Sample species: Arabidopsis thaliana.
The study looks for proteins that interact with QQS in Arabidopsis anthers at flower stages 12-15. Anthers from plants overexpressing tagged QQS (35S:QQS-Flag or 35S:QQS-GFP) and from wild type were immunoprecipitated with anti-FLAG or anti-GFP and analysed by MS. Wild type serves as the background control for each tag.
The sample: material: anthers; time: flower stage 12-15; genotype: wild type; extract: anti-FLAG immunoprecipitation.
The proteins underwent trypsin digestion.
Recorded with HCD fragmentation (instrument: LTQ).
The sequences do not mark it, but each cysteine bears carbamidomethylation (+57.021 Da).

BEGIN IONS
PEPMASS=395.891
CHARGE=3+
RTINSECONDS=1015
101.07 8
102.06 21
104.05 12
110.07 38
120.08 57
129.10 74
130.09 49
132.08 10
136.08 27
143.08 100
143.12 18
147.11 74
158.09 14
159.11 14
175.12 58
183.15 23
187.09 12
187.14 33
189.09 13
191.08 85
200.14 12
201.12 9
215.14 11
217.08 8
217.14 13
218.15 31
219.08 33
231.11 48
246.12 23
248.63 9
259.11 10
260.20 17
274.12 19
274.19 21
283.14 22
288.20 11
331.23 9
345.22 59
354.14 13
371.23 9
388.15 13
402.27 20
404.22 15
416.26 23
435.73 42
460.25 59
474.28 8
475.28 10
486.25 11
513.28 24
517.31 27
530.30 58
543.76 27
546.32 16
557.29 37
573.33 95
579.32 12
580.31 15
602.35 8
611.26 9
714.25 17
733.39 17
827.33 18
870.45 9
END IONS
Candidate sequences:
  KIEDAVNAAVR	0.99
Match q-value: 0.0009
Annotated peaks: y3 (345.22) | y1 (175.12) | y5 (530.30) | b5 (557.29) | y5-NH3 (513.28) | y4 (416.26) | y2 (274.19) | immonium E (102.06) | y1-NH3 (158.09) | b4 (486.25) | b3 (371.23)